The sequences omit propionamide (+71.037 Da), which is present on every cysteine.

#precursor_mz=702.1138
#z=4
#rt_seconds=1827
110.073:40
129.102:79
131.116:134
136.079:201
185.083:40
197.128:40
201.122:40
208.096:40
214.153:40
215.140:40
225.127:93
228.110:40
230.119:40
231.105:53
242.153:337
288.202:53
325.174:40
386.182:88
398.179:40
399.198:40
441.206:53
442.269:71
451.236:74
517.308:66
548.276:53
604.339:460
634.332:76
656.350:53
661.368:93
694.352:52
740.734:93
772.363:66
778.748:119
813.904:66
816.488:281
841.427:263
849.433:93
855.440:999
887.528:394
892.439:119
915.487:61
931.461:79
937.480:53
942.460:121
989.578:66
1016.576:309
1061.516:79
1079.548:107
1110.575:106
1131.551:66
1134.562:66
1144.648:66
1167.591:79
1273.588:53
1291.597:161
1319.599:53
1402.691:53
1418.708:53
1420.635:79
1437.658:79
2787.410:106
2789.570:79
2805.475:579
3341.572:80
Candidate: LQTENGEFSRQLEEKEALVSQLTR
How sure: about even, 45%
Alternatives: LQTENGEFSRQIEEKEALVSQLTR (about even, 45%)
The I/L forms fit the peaks equally well.
Neutral mass: 2804.426 Da
Ion assignments, assuming the first:
| m/z | ion |
|---|---|
| 197.13 | internal LT-H2O |
| 214.15 | a2 |
| 215.14 | internal LT |
| 225.13 | b2-NH3 |
| 242.15 | b2 |
| 517.31 | y4 |
| 604.34 | y5 |
| 740.73 | y19+++ |
| 778.75 | y20+++ |
| 816.49 | y7 |
| 855.44 | y22+++ |
| 887.53 | y8 |
| 1016.58 | y9 |
| 1110.58 | y19++ |
| 1144.65 | y10 |
| 1167.59 | y20++ |
| 1273.59 | b11-NH3 |

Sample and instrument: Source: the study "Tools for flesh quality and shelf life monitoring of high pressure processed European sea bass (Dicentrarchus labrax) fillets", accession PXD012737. Taxon: Dicentrarchus labrax. The sample: run type: pooled QC. Proteins were digested with trypsin. The spectra were recorded on TripleTOF 5600.